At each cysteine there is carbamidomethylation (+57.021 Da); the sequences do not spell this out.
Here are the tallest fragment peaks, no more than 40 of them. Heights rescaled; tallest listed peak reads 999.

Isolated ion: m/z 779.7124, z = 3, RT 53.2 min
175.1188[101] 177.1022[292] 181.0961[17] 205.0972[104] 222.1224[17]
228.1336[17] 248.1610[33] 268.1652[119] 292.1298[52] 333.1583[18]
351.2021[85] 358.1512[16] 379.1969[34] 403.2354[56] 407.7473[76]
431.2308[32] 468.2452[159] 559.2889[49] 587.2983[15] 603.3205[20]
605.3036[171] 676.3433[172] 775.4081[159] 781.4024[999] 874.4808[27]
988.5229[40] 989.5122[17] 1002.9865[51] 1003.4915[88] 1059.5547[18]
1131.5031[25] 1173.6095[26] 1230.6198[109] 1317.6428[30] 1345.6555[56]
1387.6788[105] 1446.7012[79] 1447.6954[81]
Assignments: y2 = 248.1610, y4 = 468.2452, y5 = 605.3036, y6 = 676.3433, y7 = 775.4081, y8 = 874.4808, y9 = 988.5229, y10 = 1059.5547, y12 = 1173.6095, y12^2 = 587.2983, y13 = 1230.6198, y14 = 1345.6555, y15 = 1446.7012, y20^2 = 1002.9865, b2 = 205.0972, b3 = 333.1583, y7-18^2 = 379.1969, a2 = 177.1022, internal PGL = 268.1652, internal YQ = 292.1298, internal HGY = 358.1512, internal PGLY = 431.2308, internal PGLYQ = 559.2889, y20^2+i = 1003.4915, y15+i = 1447.6954
Candidates:
1. GFQPGLYQTN(deam)GGGANVVAHGYTK, very strong, 98%
PTMs: deamidation on N10
Formula: C104H153N29O33
Intensity explained: 56%
Bond coverage: 14 of 22
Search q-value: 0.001
Source protein: Probable aquaporin PIP1-5 (PIP1-5, Q8LAA6)
Residues: 153-175
Taxon: Arabidopsis thaliana

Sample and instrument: The material is from Arabidopsis thaliana. Proteins were subjected to digestion with trypsin. MS/MS acquired on Q Exactive.